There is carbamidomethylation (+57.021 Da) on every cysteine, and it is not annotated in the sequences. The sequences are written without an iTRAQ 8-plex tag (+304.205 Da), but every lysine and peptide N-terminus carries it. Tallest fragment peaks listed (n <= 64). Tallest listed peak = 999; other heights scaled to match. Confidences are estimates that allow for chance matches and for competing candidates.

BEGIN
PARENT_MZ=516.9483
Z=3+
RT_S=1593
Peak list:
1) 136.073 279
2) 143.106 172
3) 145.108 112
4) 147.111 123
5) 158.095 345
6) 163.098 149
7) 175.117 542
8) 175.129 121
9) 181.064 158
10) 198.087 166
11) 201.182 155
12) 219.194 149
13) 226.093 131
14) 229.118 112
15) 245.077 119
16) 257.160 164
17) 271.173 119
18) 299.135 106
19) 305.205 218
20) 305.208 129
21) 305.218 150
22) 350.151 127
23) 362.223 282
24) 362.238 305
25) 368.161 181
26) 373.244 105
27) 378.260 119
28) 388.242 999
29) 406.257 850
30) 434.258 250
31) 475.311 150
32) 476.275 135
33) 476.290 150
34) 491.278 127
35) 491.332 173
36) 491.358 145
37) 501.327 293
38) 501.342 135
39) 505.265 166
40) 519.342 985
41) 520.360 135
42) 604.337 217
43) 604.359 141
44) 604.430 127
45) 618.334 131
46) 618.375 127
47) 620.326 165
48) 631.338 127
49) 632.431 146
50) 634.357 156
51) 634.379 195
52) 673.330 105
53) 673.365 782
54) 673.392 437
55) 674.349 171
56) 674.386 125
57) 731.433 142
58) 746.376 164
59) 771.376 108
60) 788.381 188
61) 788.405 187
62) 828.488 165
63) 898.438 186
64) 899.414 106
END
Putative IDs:
- EGETPLLTASAR	very strong
PTMs: only the fixed ones
Theoretical neutral mass: 1547.8462 Da
Matched intensity: 21%
Cleavages seen: 7 of 11
Residues whose order the peaks leave open: T8-A11
Fragment annotation:
  158.095 y1-NH3
  175.117 y1
  305.208 intact tag
  406.257 a1
  434.258 b1
  491.278 b2
  505.265 y5
  620.326 b3
  731.433 y7
  828.488 y8

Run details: This one is from Felis catus. The sample: time: 7 days post-infection. Cleavage enzyme: trypsin. Run on TripleTOF 5600.